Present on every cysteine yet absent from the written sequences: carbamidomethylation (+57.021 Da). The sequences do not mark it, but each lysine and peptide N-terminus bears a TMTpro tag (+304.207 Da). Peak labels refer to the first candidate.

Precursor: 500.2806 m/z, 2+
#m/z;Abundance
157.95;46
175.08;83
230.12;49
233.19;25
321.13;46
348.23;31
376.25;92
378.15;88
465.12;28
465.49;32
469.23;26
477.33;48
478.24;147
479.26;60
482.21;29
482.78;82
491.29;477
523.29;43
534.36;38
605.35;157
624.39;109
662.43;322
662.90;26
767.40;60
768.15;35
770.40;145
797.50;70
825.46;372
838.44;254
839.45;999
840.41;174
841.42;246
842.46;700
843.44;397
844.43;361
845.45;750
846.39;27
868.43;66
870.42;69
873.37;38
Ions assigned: y1 = 175.08, y5 = 523.29, y6 = 624.39, b1 = 376.25, b2 = 477.33, b3 = 534.36, b4 = 605.35, b5 = 662.43, b6 = 825.46, y2-NH3 = 321.13, y3-NH3 = 378.15, a1 = 348.23, a6 = 797.50, parent-H2O²⁺ = 491.29
Assignment: ATGAGYR
Match confidence: very strong
Modified residues: only the fixed ones
Molecular formula: C37[13C]7H71N11[15N]2O13
Calculated monoisotopic mass: 998.5470 Da
Precursor mass error: -0.3 ppm
Intensity explained: 29%
Backbone bonds with an ion: 6 of 6
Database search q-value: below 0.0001
Source protein: Bifunctional protein (KY5_1314c, A0A291Q3Z8)
Position in protein: 658-664
Precursor neutral mass: 998.547 Da
Order not shown by the fragments: none

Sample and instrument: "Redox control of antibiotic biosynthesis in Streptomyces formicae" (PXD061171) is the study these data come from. Organism of origin: Streptomyces formicae. Experimental condition: material: whole-cell biomass; medium: SFM agar; time: 5 days growth. Protein digestion was performed with trypsin. These are CID spectra acquired on Orbitrap Eclipse. MS2 resolution: low (0.5 m/z tolerance).